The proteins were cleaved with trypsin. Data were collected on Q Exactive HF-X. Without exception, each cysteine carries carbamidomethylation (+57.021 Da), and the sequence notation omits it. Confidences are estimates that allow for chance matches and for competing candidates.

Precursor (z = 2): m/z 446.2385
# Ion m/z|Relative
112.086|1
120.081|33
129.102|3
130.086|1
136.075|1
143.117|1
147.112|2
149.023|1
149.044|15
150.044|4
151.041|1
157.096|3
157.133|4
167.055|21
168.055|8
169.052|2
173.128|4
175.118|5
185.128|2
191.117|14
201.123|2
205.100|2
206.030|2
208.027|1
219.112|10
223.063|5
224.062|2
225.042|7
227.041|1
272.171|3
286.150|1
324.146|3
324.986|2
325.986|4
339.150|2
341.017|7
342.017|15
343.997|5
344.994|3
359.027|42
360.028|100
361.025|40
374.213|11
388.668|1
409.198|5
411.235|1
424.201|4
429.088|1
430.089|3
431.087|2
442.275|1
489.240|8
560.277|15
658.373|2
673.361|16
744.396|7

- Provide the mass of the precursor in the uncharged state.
  From (m/z − 1.00728) × 2 we get 890.462 Da.

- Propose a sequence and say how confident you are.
  FALADAQR
How sure: confident

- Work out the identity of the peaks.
  112.086 immonium R-17; 120.081 immonium F; 175.118 y1; 191.117 a2; 219.112 b2; 286.150 y2-17; 374.213 y3; 489.240 y4; 560.277 y5; 673.361 y6; 744.396 y7

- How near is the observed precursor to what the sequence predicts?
  The computed m/z is 446.2378; the error is therefore +1.6 ppm.

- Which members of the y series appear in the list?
  y1, y3, y4, y5, y6 and y7.

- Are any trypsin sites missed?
  No site was missed.